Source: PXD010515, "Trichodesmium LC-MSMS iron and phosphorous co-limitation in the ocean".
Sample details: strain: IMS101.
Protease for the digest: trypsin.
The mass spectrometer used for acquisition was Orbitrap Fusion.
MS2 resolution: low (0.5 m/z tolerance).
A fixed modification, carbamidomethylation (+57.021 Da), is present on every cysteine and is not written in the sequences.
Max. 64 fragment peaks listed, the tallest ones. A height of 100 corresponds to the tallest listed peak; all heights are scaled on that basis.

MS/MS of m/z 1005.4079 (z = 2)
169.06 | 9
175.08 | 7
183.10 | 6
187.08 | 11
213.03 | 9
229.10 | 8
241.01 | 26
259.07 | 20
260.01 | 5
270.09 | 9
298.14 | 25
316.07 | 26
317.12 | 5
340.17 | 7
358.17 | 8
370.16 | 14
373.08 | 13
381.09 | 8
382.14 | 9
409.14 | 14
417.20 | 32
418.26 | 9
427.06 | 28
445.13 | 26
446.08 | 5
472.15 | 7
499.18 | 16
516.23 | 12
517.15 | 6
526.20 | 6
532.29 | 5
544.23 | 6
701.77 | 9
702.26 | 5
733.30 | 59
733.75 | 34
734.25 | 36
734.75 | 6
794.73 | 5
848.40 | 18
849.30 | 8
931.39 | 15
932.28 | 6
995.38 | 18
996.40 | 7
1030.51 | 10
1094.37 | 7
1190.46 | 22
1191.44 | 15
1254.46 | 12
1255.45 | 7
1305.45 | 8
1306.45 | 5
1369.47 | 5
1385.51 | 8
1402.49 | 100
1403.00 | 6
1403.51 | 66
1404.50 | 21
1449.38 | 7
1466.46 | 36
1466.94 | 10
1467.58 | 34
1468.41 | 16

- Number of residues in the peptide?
  17 residues.

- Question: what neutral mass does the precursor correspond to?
  By the relation M = (m/z − 1.00728) × 2, M is 2008.801 Da.

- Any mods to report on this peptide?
  Yes, specifically oxidation on M10.

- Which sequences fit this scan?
  EGEEVPDCVM[Oxidation]DSNDLER [99%]

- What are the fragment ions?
  b2-H2O+ at 169.06, y1+ at 175.08, b2+ at 187.08, b3-H2O+ at 298.14, b3+ at 316.07, y3+ at 417.20, y3+ isotope at 418.26, b4-H2O+ at 427.06, b4+ at 445.13, b4+ isotope at 446.08, a5+ at 516.23, b5-H2O+ at 526.20, y4+ at 532.29, b5+ at 544.23, y6+ at 733.30, y12++ at 733.75, y7+ at 848.40, y7+ isotope at 849.30, y8+ at 995.38, y9+ at 1094.37, y10+ at 1254.46, y10+ isotope at 1255.45, y11+ at 1369.47, y12+ at 1466.46